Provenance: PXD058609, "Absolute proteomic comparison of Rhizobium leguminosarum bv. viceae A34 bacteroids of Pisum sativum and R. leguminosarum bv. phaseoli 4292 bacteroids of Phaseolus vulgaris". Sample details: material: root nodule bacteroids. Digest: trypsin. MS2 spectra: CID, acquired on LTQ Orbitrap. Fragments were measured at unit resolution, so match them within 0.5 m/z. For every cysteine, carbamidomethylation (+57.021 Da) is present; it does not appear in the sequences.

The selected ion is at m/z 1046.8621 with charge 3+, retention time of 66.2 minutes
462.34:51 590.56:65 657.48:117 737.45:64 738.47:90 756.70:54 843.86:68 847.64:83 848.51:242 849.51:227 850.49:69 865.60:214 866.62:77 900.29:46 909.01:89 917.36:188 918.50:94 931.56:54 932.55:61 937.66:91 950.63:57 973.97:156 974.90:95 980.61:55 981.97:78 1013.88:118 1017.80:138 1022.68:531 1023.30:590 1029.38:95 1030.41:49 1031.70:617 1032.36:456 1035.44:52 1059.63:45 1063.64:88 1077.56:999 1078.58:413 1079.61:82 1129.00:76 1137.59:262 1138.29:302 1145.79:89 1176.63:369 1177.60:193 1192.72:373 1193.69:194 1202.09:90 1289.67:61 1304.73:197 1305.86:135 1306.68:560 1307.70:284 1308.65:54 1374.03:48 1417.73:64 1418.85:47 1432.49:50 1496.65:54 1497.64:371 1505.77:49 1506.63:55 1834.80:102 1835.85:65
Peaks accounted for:
462.34,y4
737.45,y7
848.51,y8-17
865.60,y8
866.62,y8 isotope
909.01,b17-18^2+
917.36,y18^2+
932.55,b8-18
950.63,b8
973.97,y19^2+
980.61,y9
981.97,b18^2+
1022.68,b19-18^2+
1031.70,b19^2+
1059.63,y10-18
1063.64,b9
1077.56,y10
1078.58,y10 isotope
1137.59,b21^2+
1145.79,y22^2+
1176.63,y11
1177.60,y11 isotope
1192.72,b10
1193.69,b10 isotope
1202.09,b22^2+
1289.67,b11-17
1304.73,y12
1305.86,y12 isotope
1306.68,b11
1307.70,b11 isotope
1417.73,y13
1418.85,y13 isotope
1432.49,b27^2+
1496.65,b28^2+
1834.80,b17
1835.85,b17 isotope
Call: ISERSFETIENPGSSSLKVPDQFGASVEK
Reliability: 0.99
PTMs: none
Error: +4.1 ppm
Explained intensity: 66%
Bond coverage: 15 of 28
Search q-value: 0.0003
Organism: Rhizobium leguminosarum